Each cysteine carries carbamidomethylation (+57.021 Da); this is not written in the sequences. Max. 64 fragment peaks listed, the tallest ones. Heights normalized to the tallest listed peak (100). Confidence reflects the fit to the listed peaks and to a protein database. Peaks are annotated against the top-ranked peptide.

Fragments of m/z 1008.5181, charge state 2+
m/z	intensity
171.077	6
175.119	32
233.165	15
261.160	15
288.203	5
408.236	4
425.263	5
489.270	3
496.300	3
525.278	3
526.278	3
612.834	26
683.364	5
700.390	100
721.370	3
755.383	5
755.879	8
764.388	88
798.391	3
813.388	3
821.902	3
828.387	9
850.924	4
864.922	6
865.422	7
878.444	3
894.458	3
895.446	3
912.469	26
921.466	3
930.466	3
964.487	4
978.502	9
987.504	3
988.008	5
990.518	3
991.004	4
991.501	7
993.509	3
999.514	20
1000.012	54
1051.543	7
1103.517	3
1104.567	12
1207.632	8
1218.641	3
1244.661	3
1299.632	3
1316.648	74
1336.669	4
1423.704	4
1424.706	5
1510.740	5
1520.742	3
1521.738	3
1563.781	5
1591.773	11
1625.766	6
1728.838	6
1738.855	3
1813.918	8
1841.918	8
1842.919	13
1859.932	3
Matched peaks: 175.119 (y(1) +R); 288.203 (y(2) +I); 425.263 (y(3) +H); 496.300 (y(4) +A); 700.390 (y(6) +GF); 912.469 (y(8) +PD); 612.834 (y(11)²⁺ +GVR); 764.388 (y(14)²⁺ +SSE); 821.902 (y(15)²⁺ +D); 878.444 (y(16)²⁺ +I); 261.160 (b(2) +FL); 489.270 (b(4) +ID); 1104.567 (b(10)); 1316.648 (b(12) +PD); 1520.742 (b(14) +GF); 1591.773 (b(15) +A); 1728.838 (b(16) +H); 864.922 (b(16)²⁺); 1841.918 (b(17) +I); 921.466 (b(17)²⁺); 408.236 (y(3)-NH3); 683.364 (y(6)-NH3); 798.391 (y(7)-NH3); 894.458 (y(8)-H2O); 895.446 (y(8)-NH3); 1051.543 (y(9)-NH3); 526.278 (y(9)-NH3²⁺); 1207.632 (y(11)-NH3); 1336.669 (y(12)-NH3); 1423.704 (y(13)-NH3); 1510.740 (y(14)-NH3); 755.383 (y(14)-H2O²⁺); 755.879 (y(14)-NH3²⁺); 1625.766 (y(15)-NH3); 813.388 (y(15)-NH3²⁺); 1738.855 (y(16)-NH3); 930.466 (b(9)-H2O); 1299.632 (b(12)-NH3); 233.165 (a(2)); 1563.781 (a(15)); 1813.918 (a(17)); 999.514 (precursor-H2O²⁺); 1000.012 (precursor-NH3²⁺); 865.422 (b(16)²⁺ M+1); 1424.706 (y(13)-NH3 M+1); 1521.738 (b(14) M+1); 1842.919 (b(17) M+1)
Proposed peptide: FLIDSSEGVRPDGFAHIR, probability 99%
Matched intensity: 90%
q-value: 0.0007
From protein: Collagen alpha-3(VI) chain (COL6A3, P12111)
Location: 1439-1456
Species: Homo sapiens
Precursor neutral mass: 2015.022 Da
Residues whose order the peaks leave open: F1-L2, S5-E7, G8-R10, P11-D12, G13-F14

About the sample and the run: Origin (species): Homo sapiens. The study characterizes the extracellular matrix of primary liver cancers (hepatocellular carcinoma and cholangiocarcinoma) by decellularizing tumor and adjacent liver tissue and profiling the matrix proteome, alongside mechanical testing. Tumor and adjacent non-tumor matrix scaffolds from patients were analyzed by label-free proteomics, some with repeat injections. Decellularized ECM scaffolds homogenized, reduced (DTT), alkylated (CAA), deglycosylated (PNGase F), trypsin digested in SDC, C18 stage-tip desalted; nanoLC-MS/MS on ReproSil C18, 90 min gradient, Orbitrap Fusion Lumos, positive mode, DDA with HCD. The digest was prepared with trypsin. MS2 spectra: HCD, acquired on Orbitrap Fusion Lumos.